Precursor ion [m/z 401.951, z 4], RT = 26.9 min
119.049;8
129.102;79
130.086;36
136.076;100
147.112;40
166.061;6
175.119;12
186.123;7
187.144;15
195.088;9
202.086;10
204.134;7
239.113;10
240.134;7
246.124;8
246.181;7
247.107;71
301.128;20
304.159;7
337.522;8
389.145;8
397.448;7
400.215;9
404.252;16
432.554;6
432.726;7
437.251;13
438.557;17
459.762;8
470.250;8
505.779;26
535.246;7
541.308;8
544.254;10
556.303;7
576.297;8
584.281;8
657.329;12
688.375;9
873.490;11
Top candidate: QYDSTHGKFHGTVK, firm, 99%
Molecular formula: C71H105N21O22 | Calculated monoisotopic mass: 1603.7743 Da | Share of listed intensity explained: 66% | Cleavages seen: 10 of 13 | Protein match: Glyceraldehyde-3-phosphate dehydrogenase (GAPDH, P04406) | Position in protein: 48-61 | Observed mass: 1603.775 Da | Order not fixed by the main ion series: Q1-Y2, G7-K8, G11-T12
Interpreted peaks:
147.112  y1
246.181  y2
404.252  y4
541.308  y5
688.375  y6
873.490  y8
437.251  y8²⁺
505.779  y9²⁺
337.522  y9³⁺
556.303  y10²⁺
400.215  y11³⁺
657.329  y12²⁺
438.557  y12³⁺
129.102  y1-H2O
130.086  y1-NH3
389.145  b3-H2O
397.448  parent-H2O⁴⁺
186.123  internal GK
195.088  internal HG
239.113  internal TH
470.250  internal HGKF
136.076  imm(Y)

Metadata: Sample species: Homo sapiens. The sample: material: lung tissue; clinical group: adjacent non-malignant lung tissue; method: nanoLC-MS/MS, Q Exactive Plus, data-dependent, label-free. Ion dissociation was performed by HCD.